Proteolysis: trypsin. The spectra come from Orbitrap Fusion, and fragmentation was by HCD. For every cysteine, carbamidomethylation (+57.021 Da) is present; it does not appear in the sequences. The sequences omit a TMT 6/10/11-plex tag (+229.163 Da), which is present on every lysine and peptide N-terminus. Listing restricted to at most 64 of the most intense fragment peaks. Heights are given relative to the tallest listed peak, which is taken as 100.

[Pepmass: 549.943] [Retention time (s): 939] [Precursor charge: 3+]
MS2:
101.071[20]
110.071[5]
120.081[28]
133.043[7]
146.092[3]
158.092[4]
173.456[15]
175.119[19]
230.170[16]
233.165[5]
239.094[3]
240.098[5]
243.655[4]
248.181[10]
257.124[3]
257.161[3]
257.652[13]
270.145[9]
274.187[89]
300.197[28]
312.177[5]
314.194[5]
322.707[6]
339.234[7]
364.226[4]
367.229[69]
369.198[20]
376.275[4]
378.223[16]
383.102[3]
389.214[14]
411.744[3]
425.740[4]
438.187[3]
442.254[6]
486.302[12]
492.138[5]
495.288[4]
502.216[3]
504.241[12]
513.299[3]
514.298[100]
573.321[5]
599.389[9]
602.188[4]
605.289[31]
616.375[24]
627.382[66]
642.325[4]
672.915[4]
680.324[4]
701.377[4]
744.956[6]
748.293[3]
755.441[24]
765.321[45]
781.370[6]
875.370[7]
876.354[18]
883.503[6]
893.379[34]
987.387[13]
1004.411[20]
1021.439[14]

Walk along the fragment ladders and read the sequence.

With m/z 549.943 and charge 3+, the precursor has a neutral mass of 1646.807 Da.

With water plus a proton (19.018) as the starting point, the y ladder from the C-terminus reads:
y1 175.119: +156.101 = R
y2 274.187: +99.068 = V
y3 389.214: +115.027 = D
y4 504.241: +115.027 = D
y5 605.289: +101.048 = T
y6 765.321: +160.032 = C(+57.02)
y7 893.379: +128.058 = Q
y8 1021.439: +128.060 = Q
Taking the last y ion from MH+ leaves 626.38 = a gap of unknown composition

b series, N-terminal end first, starting from the mass of a proton (1.007):
b1 367.229: +366.222 = H with the terminal +229.16
b2 514.298: +147.069 = F
b3 627.382: +113.084 = L/I
b4 755.441: +128.059 = Q
b5 883.503: +128.062 = Q

The matched sequence, HFIQQCTDDVR, has a theoretical mass of 1646.804 Da. The ladders do not distinguish L from I.

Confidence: almost certain, 99%
Marked peaks:
175.119 → y1+ +R
274.187 → y2+ +V
389.214 → y3+ +D
504.241 → y4+ +D
605.289 → y5+ +T
765.321 → y6+ +C
893.379 → y7+ +Q
1021.439 → y8+ +Q
367.229 → b1+ +H
514.298 → b2+ +F
257.652 → b2++
627.382 → b3+ +I
314.194 → b3++
755.441 → b4+ +Q
378.223 → b4++
883.503 → b5+ +Q
442.254 → b5++
158.092 → y1-NH3+
257.161 → y2-NH3+
748.293 → y6-NH3+
875.370 → y7-H2O+
876.354 → y7-NH3+
438.187 → y7-H2O++
1004.411 → y8-NH3+
502.216 → y8-H2O++
339.234 → a1+
486.302 → a2+
599.389 → a3+
257.124 → int QQ
492.138 → int CTDD
101.071 → immonium Q
110.071 → immonium H
120.081 → immonium F
133.043 → immonium C(cam)
230.170 → intact tag